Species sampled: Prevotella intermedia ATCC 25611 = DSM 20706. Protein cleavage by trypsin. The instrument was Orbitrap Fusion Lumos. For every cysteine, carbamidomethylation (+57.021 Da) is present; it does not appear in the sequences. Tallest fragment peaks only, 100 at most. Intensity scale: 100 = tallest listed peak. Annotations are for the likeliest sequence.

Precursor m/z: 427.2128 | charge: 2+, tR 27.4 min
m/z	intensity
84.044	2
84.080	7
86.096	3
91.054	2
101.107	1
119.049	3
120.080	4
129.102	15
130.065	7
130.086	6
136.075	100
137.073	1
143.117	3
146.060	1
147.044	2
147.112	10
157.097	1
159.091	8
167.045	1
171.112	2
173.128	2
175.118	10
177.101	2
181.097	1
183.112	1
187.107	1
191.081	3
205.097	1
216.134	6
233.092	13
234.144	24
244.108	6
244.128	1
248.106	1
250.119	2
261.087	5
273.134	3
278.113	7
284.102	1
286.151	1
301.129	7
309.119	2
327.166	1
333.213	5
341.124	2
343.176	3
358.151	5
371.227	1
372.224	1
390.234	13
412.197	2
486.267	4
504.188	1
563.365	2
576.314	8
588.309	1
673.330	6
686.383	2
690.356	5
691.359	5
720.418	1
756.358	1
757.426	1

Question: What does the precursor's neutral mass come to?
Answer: Using (m/z − 1.00728) × 2, the mass is 852.411 Da.

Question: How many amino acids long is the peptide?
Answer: Length: 7 residues.

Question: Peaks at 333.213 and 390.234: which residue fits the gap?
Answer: The observed gap, 57.021, agrees with the residue mass of glycine (G), 57.021.

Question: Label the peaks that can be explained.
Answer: 147.112 -> y1; 234.144 -> y2; 333.213 -> y3; 390.234 -> y4; 576.314 -> y5; 690.356 -> y6; 278.113 -> b2; 129.102 -> y1-18; 130.086 -> y1-17; 216.134 -> y2-18; 372.224 -> y4-18; 187.107 -> y4-17(2+); 673.330 -> y6-17; 261.087 -> b2-17; 504.188 -> b4-17; 250.119 -> a2; 157.097 -> int. GV; 244.108 -> int. WG; 244.128 -> int. GVS; 273.134 -> int. NW-28; 301.129 -> int. NW; 343.176 -> int. WGV; 358.151 -> int. NWG; 84.080 -> imm K-17; 101.107 -> imm K; 136.075 -> imm Y; 159.091 -> imm W

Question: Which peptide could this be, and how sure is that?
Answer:
1) YNWGVSK, probability 99%

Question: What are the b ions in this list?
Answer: b2.